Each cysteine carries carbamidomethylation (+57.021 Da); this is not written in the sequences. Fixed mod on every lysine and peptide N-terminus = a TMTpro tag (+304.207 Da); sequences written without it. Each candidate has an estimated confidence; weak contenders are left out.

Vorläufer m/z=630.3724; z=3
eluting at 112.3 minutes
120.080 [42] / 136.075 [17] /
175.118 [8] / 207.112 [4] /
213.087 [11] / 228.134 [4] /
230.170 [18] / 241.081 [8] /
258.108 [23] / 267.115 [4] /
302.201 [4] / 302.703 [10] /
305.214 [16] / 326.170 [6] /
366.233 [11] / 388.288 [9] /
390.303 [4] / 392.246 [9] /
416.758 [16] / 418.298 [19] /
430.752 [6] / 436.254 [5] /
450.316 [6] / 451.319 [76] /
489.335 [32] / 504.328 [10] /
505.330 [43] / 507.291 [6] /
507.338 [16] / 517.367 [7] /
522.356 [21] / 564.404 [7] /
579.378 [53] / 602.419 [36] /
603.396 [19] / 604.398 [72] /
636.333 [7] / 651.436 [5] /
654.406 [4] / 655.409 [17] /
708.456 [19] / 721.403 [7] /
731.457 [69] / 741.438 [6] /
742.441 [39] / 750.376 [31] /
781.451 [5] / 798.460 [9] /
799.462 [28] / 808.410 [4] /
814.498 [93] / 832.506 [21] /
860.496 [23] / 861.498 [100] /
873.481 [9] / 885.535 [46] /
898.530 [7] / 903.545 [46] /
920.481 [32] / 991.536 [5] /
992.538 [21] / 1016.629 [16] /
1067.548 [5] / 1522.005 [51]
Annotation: y1 = 451.319, y2 = 522.356, y3 = 579.378, y4 = 742.441, y5 = 873.481, b1 = 418.298, b2 = 489.335, b3 = 602.419, b4 = 731.457, b5 = 832.506, b6 = 903.545, b7 = 1016.629, y2-NH3 = 505.330, b5-H2O = 814.498, b6-H2O = 885.535, a1 = 390.303, Y immonium = 136.075, cleaved tag = 305.214
Candidate peptides: {"LALETALMYGAK": "almost certain"}
Elemental formula: C74[13C]14H147N15[15N]4O23S
Precursor error: -1.9 ppm
Matched intensity: 47%
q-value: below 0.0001
Protein's organism: Mus musculus
Neutral mass: 1888.095 Da

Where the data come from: Source organism: Mus musculus. Experimental condition: material: chondrocytes; extract: total protein (unenriched); fraction: 06. Digest: trypsin. Spectra were acquired on Orbitrap Fusion Lumos.